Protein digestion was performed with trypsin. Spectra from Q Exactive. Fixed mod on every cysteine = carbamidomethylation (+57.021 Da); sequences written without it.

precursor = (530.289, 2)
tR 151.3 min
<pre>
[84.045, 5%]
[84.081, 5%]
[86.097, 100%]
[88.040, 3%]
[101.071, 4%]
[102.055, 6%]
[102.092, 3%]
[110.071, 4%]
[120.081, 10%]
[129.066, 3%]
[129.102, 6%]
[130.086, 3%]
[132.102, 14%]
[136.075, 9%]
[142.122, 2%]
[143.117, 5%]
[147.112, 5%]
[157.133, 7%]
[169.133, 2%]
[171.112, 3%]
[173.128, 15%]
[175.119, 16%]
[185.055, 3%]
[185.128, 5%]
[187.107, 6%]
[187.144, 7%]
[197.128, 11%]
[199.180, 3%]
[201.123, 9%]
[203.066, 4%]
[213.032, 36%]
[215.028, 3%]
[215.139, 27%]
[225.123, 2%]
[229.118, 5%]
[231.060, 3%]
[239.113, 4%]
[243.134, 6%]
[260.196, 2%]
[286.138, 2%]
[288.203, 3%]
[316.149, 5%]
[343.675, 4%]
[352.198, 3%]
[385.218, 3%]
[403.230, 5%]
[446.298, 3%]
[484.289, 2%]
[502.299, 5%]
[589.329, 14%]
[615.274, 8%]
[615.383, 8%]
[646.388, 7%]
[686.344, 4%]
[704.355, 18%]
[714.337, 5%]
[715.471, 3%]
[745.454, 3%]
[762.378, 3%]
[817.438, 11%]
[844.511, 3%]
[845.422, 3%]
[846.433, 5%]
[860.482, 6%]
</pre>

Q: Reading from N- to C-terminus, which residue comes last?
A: Arginine (R)

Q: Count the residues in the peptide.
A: It contains 9 residues.

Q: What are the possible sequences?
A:
1. EIIDSVLDR: 0.99

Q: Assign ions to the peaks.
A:
- Imm-L/I, 86.097
- a2, 215.139
- y6, 704.355
- y1, 175.119
- y5, 589.329
- y7, 817.438
- ID-CO internal, 201.123
- b2, 243.134
- a1, 102.055
- SV internal, 187.107
- y4, 502.299
- ID internal, 229.118
- Imm-E-H2O, 84.045
- y3, 403.230
- IDS internal, 316.149
- y6-H2O, 686.344
- DS internal, 203.066
- y6-H2O^2+, 343.675
- Imm-D, 88.040
- DS-H2O internal, 185.055
- y3-H2O, 385.218
- b2-H2O, 225.123
- y4-H2O, 484.289

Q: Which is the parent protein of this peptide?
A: Tubulin alpha chain (tuba8l5, D1MCG5), residues 141 to 149; it is shared, with other genes numbering 1.

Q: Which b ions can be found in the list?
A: b2.

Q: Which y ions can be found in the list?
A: y1, y3, y4, y5, y6 and y7.

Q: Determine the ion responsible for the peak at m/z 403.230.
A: The peak at m/z 403.230 belongs to y3, i.e. the last 3 residues (LDR), charge 1+.